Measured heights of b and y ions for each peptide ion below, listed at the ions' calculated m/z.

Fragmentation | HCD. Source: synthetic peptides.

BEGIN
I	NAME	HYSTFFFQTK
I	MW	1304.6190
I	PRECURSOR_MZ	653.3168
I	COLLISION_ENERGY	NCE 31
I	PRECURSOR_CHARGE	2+
(147.113 0.13)(y1) (248.160 0.32)(y2) (301.130 1.00)(b2) (376.219 0.14)(y3) (388.162 0.06)(b3)
(392.177 0.02)(b6 2+) (465.711 0.02)(b7 2+) (489.209 0.03)(b4) (523.287 0.22)(y4) (636.278 0.14)(b5)
(670.356 0.13)(y5) (783.346 0.26)(b6) (817.424 0.08)(y6) (918.472 0.10)(y7) (930.414 0.13)(b7)
(1005.504 0.57)(y8) (1058.473 0.07)(b8) (1159.521 0.01)(b9) (1168.567 0.30)(y9)
END

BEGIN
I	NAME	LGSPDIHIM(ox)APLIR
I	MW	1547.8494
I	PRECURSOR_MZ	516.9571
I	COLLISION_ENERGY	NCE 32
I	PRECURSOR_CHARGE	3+
(171.113 0.65)(b2) (175.119 0.22)(y1) (249.674 0.07)(y4 2+) (258.145 0.19)(b3) (288.203 0.03)(y2)
(401.287 0.04)(y3) (415.252 0.04)(y7 2+) (417.229 0.02)(b8 2+) (470.225 0.06)(b5) (483.781 0.65)(y8 2+)
(498.340 0.42)(y4) (540.323 0.53)(y9 2+) (569.377 0.36)(y5) (597.837 0.26)(y10 2+) (646.363 1.00)(y11 2+)
(689.879 0.28)(y12 2+) (716.412 0.56)(y6) (718.390 0.61)(y13 2+) (720.367 0.10)(b7) (829.496 0.46)(y7)
(966.555 0.32)(y8) (1079.639 0.02)(y9) (1194.666 0.03)(y10)
END

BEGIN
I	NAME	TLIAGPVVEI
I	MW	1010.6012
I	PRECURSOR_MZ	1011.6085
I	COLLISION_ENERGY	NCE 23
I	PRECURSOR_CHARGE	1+
(328.223 0.04)(b3) (360.213 0.05)(y3) (399.260 0.04)(b4) (456.282 0.10)(b5) (556.334 0.56)(y5)
(613.356 0.69)(y6) (652.403 0.41)(b7) (684.393 0.56)(y7) (751.471 1.00)(b8) (797.477 0.20)(y8)
(880.514 0.64)(b9)
END

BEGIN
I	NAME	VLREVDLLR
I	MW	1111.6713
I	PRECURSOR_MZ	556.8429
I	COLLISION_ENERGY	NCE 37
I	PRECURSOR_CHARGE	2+
(175.119 0.63)(y1) (213.160 0.08)(b2) (288.203 0.05)(y2) (356.703 0.05)(b6 2+) (369.261 0.08)(b3)
(401.287 0.65)(y3) (450.767 0.06)(y7 2+) (498.303 0.06)(b4) (507.309 0.06)(y8 2+) (516.314 0.08)(y4)
(597.372 0.03)(b5) (615.382 0.13)(y5) (712.399 1.00)(b6) (744.425 0.25)(y6) (825.483 0.31)(b7)
(938.567 0.12)(b8)
END

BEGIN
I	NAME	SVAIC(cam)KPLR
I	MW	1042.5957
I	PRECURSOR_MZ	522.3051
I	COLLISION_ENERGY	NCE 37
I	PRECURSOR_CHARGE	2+
(175.119 0.15)(y1) (187.108 0.62)(b2) (258.145 0.48)(b3) (288.203 0.01)(y2) (337.194 0.22)(y5 2+)
(371.229 0.03)(b4) (385.256 0.37)(y3) (393.736 0.11)(y6 2+) (429.255 0.24)(y7 2+) (478.789 0.03)(y8 2+)
(513.351 0.28)(y4) (673.381 0.97)(y5) (786.465 0.43)(y6) (857.503 1.00)(y7)
END

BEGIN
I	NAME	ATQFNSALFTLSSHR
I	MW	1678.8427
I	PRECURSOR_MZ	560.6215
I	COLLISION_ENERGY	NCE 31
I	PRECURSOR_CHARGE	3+
(173.092 0.29)(b2) (175.119 0.17)(y1) (243.625 0.04)(y4 2+) (300.167 0.08)(y5 2+) (301.151 0.07)(b3)
(312.178 0.09)(y2) (350.690 0.10)(y6 2+) (399.210 0.24)(y3) (424.225 0.18)(y7 2+) (448.219 0.03)(b4)
(480.767 0.12)(y8 2+) (486.242 0.91)(y4) (516.285 0.09)(y9 2+) (559.801 0.18)(y10 2+) (562.262 0.01)(b5)
(599.326 0.66)(y5) (616.823 0.19)(y11 2+) (649.294 0.04)(b6) (690.357 0.38)(y12 2+) (700.374 1.00)(y6)
(720.331 0.04)(b7) (754.386 0.09)(y13 2+) (804.910 0.01)(y14 2+) (833.415 0.03)(b8) (847.442 0.98)(y7)
(960.526 0.41)(y8) (1031.563 0.15)(y9) (1118.595 0.15)(y10) (1232.638 0.10)(y11) (1379.707 0.02)(y12)
END

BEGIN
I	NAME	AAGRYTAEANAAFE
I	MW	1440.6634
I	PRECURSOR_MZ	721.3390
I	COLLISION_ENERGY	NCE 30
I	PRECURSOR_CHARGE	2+
(143.081 0.02)(b2) (148.060 0.31)(y1) (295.129 1.00)(y2) (356.204 0.04)(b4) (366.166 0.04)(y3)
(410.701 0.11)(b8 2+) (437.203 0.05)(y4) (446.220 0.18)(b9 2+) (503.241 0.76)(b10 2+) (538.760 0.87)(b11 2+)
(574.278 0.08)(b12 2+) (620.315 0.06)(b6) (691.352 0.12)(b7) (820.395 0.27)(b8) (891.432 0.26)(b9)
(1005.475 0.21)(b10) (1076.512 0.26)(b11) (1147.549 0.97)(b12) (1294.617 0.04)(b13)
END

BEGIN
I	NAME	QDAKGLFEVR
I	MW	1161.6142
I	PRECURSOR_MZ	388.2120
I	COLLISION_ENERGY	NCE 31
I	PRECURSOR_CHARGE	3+
(175.119 0.37)(y1) (244.093 0.01)(b2) (274.187 1.00)(y2) (275.653 0.10)(y4 2+) (315.130 0.02)(b3)
(403.230 0.96)(y3) (424.753 0.08)(y7 2+) (460.272 0.03)(y8 2+) (517.785 0.02)(y9 2+) (550.298 0.88)(y4)
(663.382 0.11)(y5) (720.404 0.54)(y6) (848.499 0.03)(y7)
END

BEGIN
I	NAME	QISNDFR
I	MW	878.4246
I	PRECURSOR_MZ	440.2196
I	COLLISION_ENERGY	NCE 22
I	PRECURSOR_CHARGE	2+
(175.119 0.08)(y1) (242.150 0.12)(b2) (319.648 0.37)(y5 2+) (322.187 0.67)(y2) (437.214 0.20)(y3)
(551.257 0.19)(y4) (558.252 0.03)(b5) (638.289 1.00)(y5) (751.373 0.06)(y6)
END

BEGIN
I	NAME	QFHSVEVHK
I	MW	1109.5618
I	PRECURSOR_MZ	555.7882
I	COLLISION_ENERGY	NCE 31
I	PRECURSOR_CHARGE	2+
(147.113 0.65)(y1) (284.172 0.59)(y2) (383.240 0.29)(y3) (413.193 0.21)(b3) (418.225 1.00)(y7 2+)
(482.735 0.26)(b8 2+) (491.759 0.22)(y8 2+) (500.225 0.06)(b4) (512.283 0.19)(y4) (611.351 0.09)(y5)
(698.383 0.77)(y6) (728.336 0.08)(b6) (827.405 0.20)(b7) (835.442 0.89)(y7)
END

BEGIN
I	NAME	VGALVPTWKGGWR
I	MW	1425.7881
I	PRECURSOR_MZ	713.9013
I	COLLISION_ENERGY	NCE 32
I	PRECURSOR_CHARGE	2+
(157.097 0.02)(b2) (175.119 0.02)(y1) (228.134 0.15)(b3) (341.218 0.25)(b4) (440.287 0.03)(b5)
(445.735 0.02)(y7 2+) (475.241 0.03)(y4) (494.262 0.20)(y8 2+) (543.796 0.05)(y9 2+) (603.336 0.03)(y5)
(635.856 0.01)(y11 2+) (664.367 0.02)(y12 2+) (789.415 0.03)(y6) (890.463 0.03)(y7) (987.516 1.00)(y8)
(1086.584 0.11)(y9)
END

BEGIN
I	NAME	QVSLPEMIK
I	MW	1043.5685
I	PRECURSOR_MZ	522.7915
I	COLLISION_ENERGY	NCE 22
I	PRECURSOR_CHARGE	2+
(147.113 0.05)(y1) (228.134 0.15)(b2) (260.197 0.01)(y2) (309.170 0.06)(y5 2+) (315.166 0.01)(b3)
(365.712 0.03)(y6 2+) (391.237 0.03)(y3) (409.228 0.04)(y7 2+) (520.280 0.01)(y4) (617.333 1.00)(y5)
(730.417 0.05)(y6) (817.449 0.53)(y7) (916.517 0.03)(y8)
END

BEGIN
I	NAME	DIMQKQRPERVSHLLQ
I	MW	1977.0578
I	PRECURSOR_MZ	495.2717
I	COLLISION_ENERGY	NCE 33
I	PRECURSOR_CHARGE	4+
(147.076 1.00)(y1) (229.118 0.16)(b2) (260.160 0.18)(y2) (360.159 0.01)(b3) (450.740 0.02)(b7 2+)
(490.261 0.02)(b12 3+) (491.277 0.04)(y8 2+) (535.947 0.48)(b13 3+) (540.309 0.03)(y13 3+) (573.642 0.23)(b14 3+)
(583.990 0.16)(y14 3+) (611.337 0.07)(b15 3+) (681.884 0.02)(y11 2+) (734.888 0.03)(b12 2+) (803.418 0.62)(b13 2+)
(859.960 0.11)(b14 2+)
END